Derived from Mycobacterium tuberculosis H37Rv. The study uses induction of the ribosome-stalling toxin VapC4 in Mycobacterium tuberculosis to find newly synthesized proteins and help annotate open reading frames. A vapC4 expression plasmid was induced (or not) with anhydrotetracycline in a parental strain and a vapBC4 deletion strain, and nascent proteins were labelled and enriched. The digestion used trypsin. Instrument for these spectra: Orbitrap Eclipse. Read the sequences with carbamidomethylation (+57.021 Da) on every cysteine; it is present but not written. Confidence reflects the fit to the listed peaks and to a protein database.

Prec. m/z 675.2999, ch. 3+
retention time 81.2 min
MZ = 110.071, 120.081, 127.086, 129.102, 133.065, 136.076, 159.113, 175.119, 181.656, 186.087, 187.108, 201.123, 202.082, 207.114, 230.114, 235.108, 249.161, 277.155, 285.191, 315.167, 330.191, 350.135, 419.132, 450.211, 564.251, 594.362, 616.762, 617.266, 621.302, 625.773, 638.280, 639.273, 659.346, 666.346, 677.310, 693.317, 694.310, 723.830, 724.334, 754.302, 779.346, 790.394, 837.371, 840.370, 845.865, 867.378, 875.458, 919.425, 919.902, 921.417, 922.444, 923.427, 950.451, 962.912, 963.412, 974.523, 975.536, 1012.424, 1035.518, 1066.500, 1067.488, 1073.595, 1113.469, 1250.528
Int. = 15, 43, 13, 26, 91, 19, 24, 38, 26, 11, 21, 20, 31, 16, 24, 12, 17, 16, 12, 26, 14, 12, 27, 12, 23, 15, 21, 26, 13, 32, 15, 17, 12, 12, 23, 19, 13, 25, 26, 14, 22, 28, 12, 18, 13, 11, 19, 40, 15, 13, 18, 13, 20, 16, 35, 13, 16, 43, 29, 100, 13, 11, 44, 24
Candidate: VSFDEPVHTGDTTGMGSMR, confident
Formula: C83H130N24O31S2
Share of listed intensity explained: 36%
Bond coverage: 11 of 18
Taxon: Mycobacterium tuberculosis
Order not shown by the fragments: D4-E5, P6-V7, G10-D11, G14-M15, G16-M18
Annotation:
imm(H): 110.071
imm(F): 120.081
a2: 159.113
y1: 175.119
b2: 187.108
internal-SFD: 350.135
y4: 450.211
y12-H2O 2+: 616.762
y12-H2O 2+ isotope: 617.266
y12 2+: 625.773
y6: 638.280
y14 2+: 723.830
y14 2+ isotope: 724.334
y15-H2O 2+: 779.346
y8: 840.370
y16 2+: 845.865
y18 2+: 962.912
y18 2+ isotope: 963.412
y10: 1012.424
y11: 1113.469
y12: 1250.528